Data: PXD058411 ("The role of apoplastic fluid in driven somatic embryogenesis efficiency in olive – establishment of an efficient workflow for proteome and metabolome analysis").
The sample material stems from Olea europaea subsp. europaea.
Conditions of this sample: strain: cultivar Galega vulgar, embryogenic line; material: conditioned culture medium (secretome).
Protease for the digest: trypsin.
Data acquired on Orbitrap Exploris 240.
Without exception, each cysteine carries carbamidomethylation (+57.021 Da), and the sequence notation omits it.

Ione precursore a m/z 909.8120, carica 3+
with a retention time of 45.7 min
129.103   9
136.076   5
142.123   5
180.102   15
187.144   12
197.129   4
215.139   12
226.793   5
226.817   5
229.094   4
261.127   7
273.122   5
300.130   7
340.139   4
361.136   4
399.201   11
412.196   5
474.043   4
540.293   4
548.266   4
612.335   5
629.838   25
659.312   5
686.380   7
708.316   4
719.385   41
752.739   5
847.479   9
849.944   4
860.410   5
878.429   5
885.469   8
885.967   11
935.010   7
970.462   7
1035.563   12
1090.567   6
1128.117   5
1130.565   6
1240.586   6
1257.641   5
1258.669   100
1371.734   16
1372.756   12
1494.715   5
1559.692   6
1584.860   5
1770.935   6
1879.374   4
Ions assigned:
719.385: y6
847.479: y7
1090.567: y9
1258.669: y11
629.838: y11++
1371.734: y12
686.380: y12++
1584.860: y14
849.944: y15++
885.469: y16++
935.010: y17++
215.139: b2
659.312: b7
197.129: b2-H2O
1240.586: b13-NH3
1130.565: b23-NH3++
187.144: a2
229.094: int(NN)
300.130: int(ANN)
361.136: int(TGDS)
399.201: int(VANN)
412.196: int(PAGW)
540.293: int(PAGWK)
136.076: imm(Y)
885.967: y16++ isotope
Candidate: ITGDSGQSLVANNVIPAGWKPGNIYR
Estimated probability: 90%
Alternatives: none in contention
Modifications: none
Chemical formula: C121H191N35O37
Intensity explained: 68%
Bond coverage: 11 of 25
Protein: Expansin-B2 (OLEA9_A033227, A0A8S0QP76)
Organism: Olea europaea